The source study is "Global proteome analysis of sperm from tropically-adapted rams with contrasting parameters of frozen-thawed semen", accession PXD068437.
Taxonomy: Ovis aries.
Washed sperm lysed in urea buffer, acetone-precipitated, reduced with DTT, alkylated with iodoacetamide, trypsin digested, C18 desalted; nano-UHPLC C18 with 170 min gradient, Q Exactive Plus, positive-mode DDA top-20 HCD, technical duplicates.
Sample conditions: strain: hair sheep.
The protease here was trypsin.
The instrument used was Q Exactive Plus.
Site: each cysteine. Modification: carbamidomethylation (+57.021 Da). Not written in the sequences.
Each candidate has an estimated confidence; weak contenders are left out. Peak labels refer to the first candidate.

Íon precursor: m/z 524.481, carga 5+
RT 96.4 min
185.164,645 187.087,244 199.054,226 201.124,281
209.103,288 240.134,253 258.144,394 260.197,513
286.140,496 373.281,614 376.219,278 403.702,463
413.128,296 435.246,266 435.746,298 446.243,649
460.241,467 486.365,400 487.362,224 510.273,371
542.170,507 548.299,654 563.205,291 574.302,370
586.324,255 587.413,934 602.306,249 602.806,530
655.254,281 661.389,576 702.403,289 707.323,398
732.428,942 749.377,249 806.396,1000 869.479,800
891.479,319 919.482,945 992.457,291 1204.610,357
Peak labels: {"376.22": "y3 +TQK", "548.30": "y5 +TA", "661.39": "y6 +I", "732.43": "y7 +A", "869.48": "y8 +H", "435.25": "y8²⁺", "602.31": "b5", "749.38": "b6 +F", "806.40": "b7 +G", "403.70": "b7²⁺", "919.48": "b8 +I", "460.24": "b8²⁺", "574.30": "b10²⁺ +VE", "1204.61": "b11 +G", "602.81": "b11²⁺", "258.14": "y2-NH3", "185.16": "a2", "891.48": "a8", "201.12": "internal-TV", "209.10": "internal-HA", "286.14": "internal-VEG"}
Assignment: VIHDHFGIVEGLMTTVHAITATQK (confidence 90%)
Modified residues: none
Molecular formula: C117H188N32O34S
Calculated mass: 2617.3686 Da
Explained intensity: 59%
Backbone bonds with an ion: 11 of 23
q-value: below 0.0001